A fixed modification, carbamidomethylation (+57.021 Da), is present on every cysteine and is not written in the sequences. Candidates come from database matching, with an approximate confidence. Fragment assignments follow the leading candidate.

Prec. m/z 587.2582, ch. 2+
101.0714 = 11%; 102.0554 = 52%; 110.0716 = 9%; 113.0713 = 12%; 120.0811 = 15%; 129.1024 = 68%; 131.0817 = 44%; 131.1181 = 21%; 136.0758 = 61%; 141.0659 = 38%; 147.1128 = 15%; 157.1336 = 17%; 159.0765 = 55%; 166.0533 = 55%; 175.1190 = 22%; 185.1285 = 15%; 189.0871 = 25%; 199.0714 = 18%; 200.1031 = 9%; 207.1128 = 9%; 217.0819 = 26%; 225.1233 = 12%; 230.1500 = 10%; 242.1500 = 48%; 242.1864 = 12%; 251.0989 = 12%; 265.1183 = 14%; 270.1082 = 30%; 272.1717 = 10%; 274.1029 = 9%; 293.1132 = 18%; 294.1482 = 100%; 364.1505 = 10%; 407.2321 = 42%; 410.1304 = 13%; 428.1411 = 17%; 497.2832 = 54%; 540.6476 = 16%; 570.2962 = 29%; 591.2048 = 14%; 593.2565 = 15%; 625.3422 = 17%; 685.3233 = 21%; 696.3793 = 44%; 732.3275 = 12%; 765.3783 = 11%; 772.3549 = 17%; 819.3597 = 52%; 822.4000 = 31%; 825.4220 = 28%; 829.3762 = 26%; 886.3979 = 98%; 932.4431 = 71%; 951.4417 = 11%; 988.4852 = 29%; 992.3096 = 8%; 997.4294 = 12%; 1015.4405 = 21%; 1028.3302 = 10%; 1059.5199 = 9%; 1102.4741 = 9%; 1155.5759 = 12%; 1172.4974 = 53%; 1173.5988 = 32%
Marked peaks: 166.0533 [y1] | 294.1482 [y2] | 407.2321 [y3] | 570.2962 [y4] | 685.3233 [y5] | 772.3549 [y6] | 829.3762 [y7] | 886.3979 [y8] | 1015.4405 [y9] | 1102.4741 [y10] | 159.0765 [b2] | 230.1500 [y2-CH4SO] | 765.3783 [y7-CH4SO] | 822.4000 [y8-CH4SO] | 951.4417 [y9-CH4SO] | 997.4294 [y9-H2O] | 141.0659 [b2-H2O] | 270.1082 [b3-H2O] | 131.0817 [a2] | 274.1029 [int(SEG)] | 102.0554 [E immonium] | 136.0758 [Y immonium]
Proposed peptides: {"ASEGGSDYLKM[Oxidation]": "secure, 99%"}
Mods: oxidation on M11
Molecular formula: C48H76N12O20S
Theoretical neutral mass: 1172.5020 Da
Error: -0.1 ppm
Matched intensity: 46%
Backbone bonds with an ion: 10 of 10
Source protein: Skin secretory protein xP2 (LOC104231816, A0A1U7X8B6)
Observed mass: 1172.502 Da
Termini: one end was not made by the enzyme

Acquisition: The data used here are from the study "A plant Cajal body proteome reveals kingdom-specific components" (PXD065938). Sample from Nicotiana benthamiana. For digestion, trypsin was used. Fragment peaks have been charge-reduced to 1+ wherever their charge could be determined.